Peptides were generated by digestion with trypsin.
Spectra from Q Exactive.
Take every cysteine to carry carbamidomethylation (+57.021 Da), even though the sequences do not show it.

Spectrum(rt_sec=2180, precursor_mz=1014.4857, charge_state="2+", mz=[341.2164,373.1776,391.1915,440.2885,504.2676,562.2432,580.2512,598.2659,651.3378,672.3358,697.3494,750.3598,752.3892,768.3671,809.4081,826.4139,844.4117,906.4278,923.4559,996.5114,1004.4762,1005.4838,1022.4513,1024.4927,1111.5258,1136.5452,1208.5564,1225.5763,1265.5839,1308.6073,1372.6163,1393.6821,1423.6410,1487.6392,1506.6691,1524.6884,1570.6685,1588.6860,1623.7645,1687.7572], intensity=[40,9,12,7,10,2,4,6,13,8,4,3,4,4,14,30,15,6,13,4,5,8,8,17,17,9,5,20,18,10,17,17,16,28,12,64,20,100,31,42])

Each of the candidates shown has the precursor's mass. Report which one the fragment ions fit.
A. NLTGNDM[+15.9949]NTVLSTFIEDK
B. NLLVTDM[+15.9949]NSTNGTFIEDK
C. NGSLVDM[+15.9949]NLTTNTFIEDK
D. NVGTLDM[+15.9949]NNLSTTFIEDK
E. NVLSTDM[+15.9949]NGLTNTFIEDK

B
Number of matched b and y ions: 4 for A, 15 for B, 4 for C, 4 for D and 4 for E.

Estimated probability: 0.99
Marked peaks:
341.2164  b3
373.1776  y3-H2O
440.2885  b4
504.2676  y4
651.3378  y5
752.3892  y6
809.4081  y7
906.4278  y8-NH3
923.4559  y8
1004.4762  b9
1005.4838  precursor-H2O 2+
1024.4927  y9
1111.5258  y10
1208.5564  y11-NH3
1225.5763  y11
1308.6073  y12-CH4SO
1372.6163  y12
1423.6410  y13-CH4SO
1487.6392  y13
1524.6884  y14-CH4SO
1570.6685  y14-H2O
1588.6860  y14
1623.7645  y15-CH4SO
1687.7572  y15